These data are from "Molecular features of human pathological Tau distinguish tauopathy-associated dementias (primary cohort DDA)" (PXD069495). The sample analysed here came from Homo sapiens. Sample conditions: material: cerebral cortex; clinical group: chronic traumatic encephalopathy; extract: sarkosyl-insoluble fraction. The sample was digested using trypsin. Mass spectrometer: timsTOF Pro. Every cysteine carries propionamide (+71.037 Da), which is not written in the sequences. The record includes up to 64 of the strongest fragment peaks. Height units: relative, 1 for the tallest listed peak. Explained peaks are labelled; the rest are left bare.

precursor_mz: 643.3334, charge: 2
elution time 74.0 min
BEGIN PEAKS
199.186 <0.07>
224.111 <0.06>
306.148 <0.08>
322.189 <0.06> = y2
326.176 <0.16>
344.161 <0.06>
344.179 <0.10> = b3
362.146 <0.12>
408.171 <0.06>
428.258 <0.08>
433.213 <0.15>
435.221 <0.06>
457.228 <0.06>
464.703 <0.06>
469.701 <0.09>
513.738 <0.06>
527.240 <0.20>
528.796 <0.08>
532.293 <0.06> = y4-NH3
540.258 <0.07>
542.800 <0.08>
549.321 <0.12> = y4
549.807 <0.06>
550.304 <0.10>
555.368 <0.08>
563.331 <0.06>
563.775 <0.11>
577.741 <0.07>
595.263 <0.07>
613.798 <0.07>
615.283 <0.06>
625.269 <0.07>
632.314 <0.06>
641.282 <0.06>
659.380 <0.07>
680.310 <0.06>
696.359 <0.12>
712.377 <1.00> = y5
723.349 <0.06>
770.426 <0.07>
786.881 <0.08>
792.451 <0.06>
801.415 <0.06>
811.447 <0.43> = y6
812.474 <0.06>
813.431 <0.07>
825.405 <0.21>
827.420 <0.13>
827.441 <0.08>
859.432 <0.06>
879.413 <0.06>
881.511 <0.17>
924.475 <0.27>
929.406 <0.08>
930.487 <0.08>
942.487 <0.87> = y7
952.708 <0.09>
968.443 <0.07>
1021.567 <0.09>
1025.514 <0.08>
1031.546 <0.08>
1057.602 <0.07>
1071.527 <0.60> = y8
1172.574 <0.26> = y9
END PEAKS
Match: ITEMVYNIFR
Posterior probability: 99%
Mods: none; Monoisotopic mass: 1284.6536 Da; Precursor error: -1.1 ppm; Cleavages seen: 7 of 9; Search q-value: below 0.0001; Protein match: Neurobeachin (NBEA, Q8NFP9); Position in protein: 912-921